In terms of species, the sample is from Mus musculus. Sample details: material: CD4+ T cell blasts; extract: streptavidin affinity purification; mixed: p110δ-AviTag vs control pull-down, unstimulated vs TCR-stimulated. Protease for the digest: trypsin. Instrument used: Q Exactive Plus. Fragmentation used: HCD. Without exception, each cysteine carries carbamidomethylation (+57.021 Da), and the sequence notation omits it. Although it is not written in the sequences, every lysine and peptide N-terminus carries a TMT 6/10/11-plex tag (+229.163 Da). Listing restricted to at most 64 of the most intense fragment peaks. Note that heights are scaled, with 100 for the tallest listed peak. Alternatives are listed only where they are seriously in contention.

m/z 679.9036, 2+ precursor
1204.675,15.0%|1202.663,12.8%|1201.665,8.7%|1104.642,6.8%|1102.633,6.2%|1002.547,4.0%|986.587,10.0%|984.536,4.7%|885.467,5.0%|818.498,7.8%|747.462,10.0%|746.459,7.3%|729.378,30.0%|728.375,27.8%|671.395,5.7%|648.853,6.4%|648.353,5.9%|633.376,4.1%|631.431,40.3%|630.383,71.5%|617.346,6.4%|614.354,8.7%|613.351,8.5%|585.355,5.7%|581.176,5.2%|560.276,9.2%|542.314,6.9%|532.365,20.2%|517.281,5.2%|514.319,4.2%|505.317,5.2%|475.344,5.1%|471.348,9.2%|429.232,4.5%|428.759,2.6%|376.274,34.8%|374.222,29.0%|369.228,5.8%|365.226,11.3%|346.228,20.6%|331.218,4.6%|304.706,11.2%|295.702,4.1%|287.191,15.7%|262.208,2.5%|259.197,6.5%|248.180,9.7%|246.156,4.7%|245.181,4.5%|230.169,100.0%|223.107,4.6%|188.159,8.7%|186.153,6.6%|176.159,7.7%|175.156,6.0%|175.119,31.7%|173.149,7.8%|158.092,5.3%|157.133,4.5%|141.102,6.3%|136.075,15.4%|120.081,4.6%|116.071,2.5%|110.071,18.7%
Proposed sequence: GSPAAN[+0.9840]VGVK, probability 0.99
Modified residues: deamidation on N6
Elemental formula: C54[13C]8H105N13[15N]2O18
Calculated mass: 1357.7971 Da
Backbone bonds with an ion: 8 of 9
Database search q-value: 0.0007
Taxon: Bos taurus
Precursor neutral mass: 1357.793 Da
Stretches of unproven order: P3-A4
Interpreted peaks:
230.169: intact tag
259.197: a1
287.191: b1
346.228: a2
374.222: b2
376.274: y1
475.344: y2
514.319: a4
532.365: y3
542.314: b4
585.355: a5
613.351: b5
631.431: y4
671.395: precursor-NH3^2+
728.375: b6
746.459: y5